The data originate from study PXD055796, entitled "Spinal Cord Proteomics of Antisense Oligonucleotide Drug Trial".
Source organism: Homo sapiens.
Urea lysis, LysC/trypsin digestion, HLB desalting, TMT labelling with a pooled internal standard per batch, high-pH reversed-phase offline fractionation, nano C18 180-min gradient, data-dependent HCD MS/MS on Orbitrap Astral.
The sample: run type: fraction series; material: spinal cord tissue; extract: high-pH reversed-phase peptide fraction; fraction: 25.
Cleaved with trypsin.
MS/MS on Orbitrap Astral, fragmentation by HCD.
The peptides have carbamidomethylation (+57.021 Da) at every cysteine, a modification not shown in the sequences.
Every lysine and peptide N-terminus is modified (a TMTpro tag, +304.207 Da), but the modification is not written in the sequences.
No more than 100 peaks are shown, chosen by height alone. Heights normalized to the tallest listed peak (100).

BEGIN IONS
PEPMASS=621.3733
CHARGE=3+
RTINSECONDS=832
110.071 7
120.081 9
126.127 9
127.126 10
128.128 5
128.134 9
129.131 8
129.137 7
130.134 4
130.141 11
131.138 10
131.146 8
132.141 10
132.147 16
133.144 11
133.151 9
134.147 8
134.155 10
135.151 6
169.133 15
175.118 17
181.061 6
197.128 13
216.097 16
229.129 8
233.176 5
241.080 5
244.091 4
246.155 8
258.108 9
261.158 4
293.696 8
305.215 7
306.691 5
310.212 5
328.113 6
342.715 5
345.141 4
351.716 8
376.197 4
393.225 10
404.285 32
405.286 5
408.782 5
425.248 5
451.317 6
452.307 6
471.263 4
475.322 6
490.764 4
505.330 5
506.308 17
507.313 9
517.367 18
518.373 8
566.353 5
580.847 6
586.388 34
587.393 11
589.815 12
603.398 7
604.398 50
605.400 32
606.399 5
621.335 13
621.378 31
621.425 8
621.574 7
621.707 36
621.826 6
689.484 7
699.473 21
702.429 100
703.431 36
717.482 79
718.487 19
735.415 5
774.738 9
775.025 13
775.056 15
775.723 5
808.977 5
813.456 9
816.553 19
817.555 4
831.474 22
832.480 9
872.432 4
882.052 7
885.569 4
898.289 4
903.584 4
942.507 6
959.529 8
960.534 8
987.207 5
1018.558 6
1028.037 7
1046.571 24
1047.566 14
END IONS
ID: VISLVSQEPVLFAR
Confidence: secure
Other possibilities: -
Elemental formula: C80[13C]7H145N19[15N]2O23
Monoisotopic mass: 1861.0998 Da
Error: -0.9 ppm
Matched intensity: 81%
Protein's organism: Homo sapiens
Measured neutral mass: 1861.098 Da
Assignments: y1 (175.118), y2 (246.155), y3 (393.225), y4 (506.308), y6 (702.429), y6++ (351.716), y7 (831.474), y8 (959.529), y9 (1046.571), b1 (404.285), b2 (517.367), b3 (604.398), b4 (717.482), b5 (816.553), b6 (903.584), y2-NH3 (229.129), y3-NH3 (376.197), y7-H2O (813.456), y8-NH3 (942.507), y8-H2O++ (471.263), b3-H2O (586.388), b4-H2O (699.473), b6-H2O (885.569), a4 (689.484), precursor+++ (621.378), internal PV-CO (169.133), internal PV (197.128), internal SQ (216.097), internal QE (258.108), internal LF (261.158), internal PVL (310.212), internal SQE (345.141), imm(F) (120.081), cleaved tag (305.215), reporter ion (126.127), reporter ion (127.126), reporter ion (128.128), reporter ion (128.134), reporter ion (129.131), reporter ion (129.137), reporter ion (130.134), reporter ion (130.141), reporter ion (131.138), reporter ion (131.146), reporter ion (132.141), reporter ion (132.147), reporter ion (133.144), reporter ion (133.151), reporter ion (134.147), reporter ion (134.155), reporter ion (135.151), b1 iso1 (405.286), y4 iso1 (507.313), b2 iso1 (518.373), b3-H2O iso1 (587.393), b3 iso1 (605.400), b3 iso2 (606.399), precursor+++ iso1 (621.707), y6 iso1 (703.431), b4 iso1 (718.487), b5 iso1 (817.555), y7 iso1 (832.480), y8 iso1 (960.534), y9 iso1 (1047.566)